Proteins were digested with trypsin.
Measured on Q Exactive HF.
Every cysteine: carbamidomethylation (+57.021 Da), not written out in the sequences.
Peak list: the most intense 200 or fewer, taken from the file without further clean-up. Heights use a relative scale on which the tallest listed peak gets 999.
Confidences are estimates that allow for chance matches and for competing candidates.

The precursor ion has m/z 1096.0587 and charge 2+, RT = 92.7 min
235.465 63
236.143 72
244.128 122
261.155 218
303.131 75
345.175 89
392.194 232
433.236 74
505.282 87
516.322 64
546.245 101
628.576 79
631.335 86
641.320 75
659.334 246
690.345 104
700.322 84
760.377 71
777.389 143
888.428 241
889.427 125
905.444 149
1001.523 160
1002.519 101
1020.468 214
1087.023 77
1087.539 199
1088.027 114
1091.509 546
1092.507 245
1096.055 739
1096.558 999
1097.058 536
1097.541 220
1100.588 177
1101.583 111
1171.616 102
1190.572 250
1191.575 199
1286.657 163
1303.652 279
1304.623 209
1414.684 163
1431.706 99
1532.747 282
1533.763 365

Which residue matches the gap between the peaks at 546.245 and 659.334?
Measured gap 113.089 versus residue mass 113.084: a match to leucine or isoleucine (L/I).

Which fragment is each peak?
| m/z | ion |
|---|---|
| 1096.56 | precursor++ M+1 |
| 1096.06 | precursor++ |
| 1091.51 | y10+ |
| 1097.06 | precursor++ M+2 |
| 1533.76 | y14+ M+1 |
| 1532.75 | y14+ |
| 1303.65 | y12+ |
| 1190.57 | y11+ |
| 659.33 | b6+ |
| 1092.51 | y10+ M+1 |
| 888.43 | b8+ |
| 392.19 | y3+ |
| 261.16 | y2+ |
| 1020.47 | y9+ |
| 1191.58 | y11+ M+1 |
| 1087.54 | precursor-NH3++ |
| 1100.59 | b10+ |
| 1414.68 | y13-NH3+ |
| 1286.66 | b12+ |
| 1001.52 | b9+ |
| 905.44 | y8+ |
| 777.39 | y7+ |
| 889.43 | b8+ M+1 |
| 244.13 | b2+ |
| 1101.58 | b10+ M+1 |
| 690.35 | y6+ |
| 1171.62 | b11+ |
| 546.25 | b5+ |
| 1002.52 | b9+ M+1 |
| 1431.71 | y13+ |
| 345.18 | b3+ |
| 505.28 | y4+ |
| 631.34 | a6+ |
| 1087.02 | precursor-H2O++ |
| 641.32 | b6-H2O+ |
| 760.38 | b7+ |

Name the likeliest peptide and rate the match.
DKTSNITQLVADQSGQIMNK
Reliability: 99%